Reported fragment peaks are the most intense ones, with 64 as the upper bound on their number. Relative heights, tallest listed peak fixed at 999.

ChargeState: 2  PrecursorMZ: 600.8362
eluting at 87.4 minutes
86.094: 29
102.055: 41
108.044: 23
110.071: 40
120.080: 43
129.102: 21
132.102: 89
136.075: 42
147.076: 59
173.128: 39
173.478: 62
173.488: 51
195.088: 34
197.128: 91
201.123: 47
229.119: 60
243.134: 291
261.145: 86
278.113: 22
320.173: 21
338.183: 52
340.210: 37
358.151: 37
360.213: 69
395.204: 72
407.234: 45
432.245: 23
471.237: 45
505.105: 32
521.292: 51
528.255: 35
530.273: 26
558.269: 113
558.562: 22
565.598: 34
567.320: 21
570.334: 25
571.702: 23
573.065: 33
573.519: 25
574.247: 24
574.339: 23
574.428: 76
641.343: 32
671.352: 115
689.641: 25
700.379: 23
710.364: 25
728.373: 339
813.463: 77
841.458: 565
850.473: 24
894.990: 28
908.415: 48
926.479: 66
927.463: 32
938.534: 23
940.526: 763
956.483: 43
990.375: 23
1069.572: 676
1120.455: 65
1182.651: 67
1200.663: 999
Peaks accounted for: 132.102 y1, 261.145 y2, 360.213 y3, 201.123 b2, 338.183 b3, 395.204 b4, 558.269 b5, 671.352 b6, 728.373 b7, 841.458 b8, 940.526 b9, 1069.572 b10, 243.134 y2-H2O, 320.173 b3-H2O, 710.364 b7-H2O, 173.128 a2, 530.273 a5, 700.379 a7, 813.463 a8, 1200.663 precursor, 195.088 internal-HG, 229.119 internal-VE, 358.151 internal-HGY, 471.237 internal-IHGY, 102.055 immonium E, 110.071 immonium H, 136.075 immonium Y
Putative IDs:
1. SIHGYLGIVEL: near certain
Calculated monoisotopic mass: 1199.6550 Da
Error: +2.3 ppm
Bond coverage: 9 of 10
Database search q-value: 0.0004
From protein: NF-kappa-B inhibitor alpha (NFKBIA, P25963)
Position in protein: 191-201
Taxon: Homo sapiens
Precursor neutral mass: 1199.658 Da
Order taken from the database: S1-I2

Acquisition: The specimen is from Homo sapiens. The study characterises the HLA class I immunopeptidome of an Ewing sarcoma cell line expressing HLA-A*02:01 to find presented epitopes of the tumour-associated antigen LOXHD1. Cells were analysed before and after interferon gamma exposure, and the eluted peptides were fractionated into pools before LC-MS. Experimental condition: run type: fraction series; strain: SK-N-MC expressing HLA-A*02:01; material: cells; health: Ewing sarcoma; treatment: untreated; extract: HLA class I peptides (bb7.2 immunoprecipitation); fraction: 6. Data were acquired on peptides that had not been treated with a protease. Measurements were performed with Orbitrap Fusion as the instrument.